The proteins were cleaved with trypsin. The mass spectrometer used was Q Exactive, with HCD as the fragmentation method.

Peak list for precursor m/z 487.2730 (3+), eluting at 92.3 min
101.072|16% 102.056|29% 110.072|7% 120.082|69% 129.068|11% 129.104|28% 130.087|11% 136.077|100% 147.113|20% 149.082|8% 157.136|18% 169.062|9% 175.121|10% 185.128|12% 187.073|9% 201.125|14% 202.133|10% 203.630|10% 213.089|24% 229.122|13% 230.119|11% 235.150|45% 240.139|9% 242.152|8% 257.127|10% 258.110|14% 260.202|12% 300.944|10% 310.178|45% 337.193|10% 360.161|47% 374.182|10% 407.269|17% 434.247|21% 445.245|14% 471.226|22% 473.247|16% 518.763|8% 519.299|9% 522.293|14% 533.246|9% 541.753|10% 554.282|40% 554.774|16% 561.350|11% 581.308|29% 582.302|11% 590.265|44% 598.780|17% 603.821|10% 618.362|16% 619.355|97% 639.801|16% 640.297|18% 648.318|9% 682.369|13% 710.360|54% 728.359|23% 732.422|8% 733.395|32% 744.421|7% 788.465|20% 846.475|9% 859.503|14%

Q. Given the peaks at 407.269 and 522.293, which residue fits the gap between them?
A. The separation is 115.024, consistent with aspartate (D) at residue mass 115.027.

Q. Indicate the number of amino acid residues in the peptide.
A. It contains 12 residues.

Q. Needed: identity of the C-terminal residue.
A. K, that is, lysine.

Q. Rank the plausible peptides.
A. EKPPFELPDFIK - confident, 99%

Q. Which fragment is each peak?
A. 147.113 [y1 +K], 260.202 [y2 +I], 407.269 [y3 +F], 522.293 [y4 +D], 619.355 [y5 +P], 310.178 [y5^2], 732.422 [y6 +L], 728.359 [b6], 129.104 [y1-H2O], 130.087 [y1-NH3], 240.139 [b2-H2O], 337.193 [b3-H2O], 434.247 [b4-H2O], 581.308 [b5-H2O], 582.302 [b5-NH3], 710.360 [b6-H2O], 518.763 [b9-NH3^2], 102.056 [a1], 471.226 [PPFE internal], 120.082 [imm. F]

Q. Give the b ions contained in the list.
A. b6.

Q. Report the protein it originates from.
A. Splicing factor 3B subunit 2 (SF3B2, Q13435), residues 518 to 529.

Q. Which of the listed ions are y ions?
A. y1, y2, y3, y4, y5 and y6.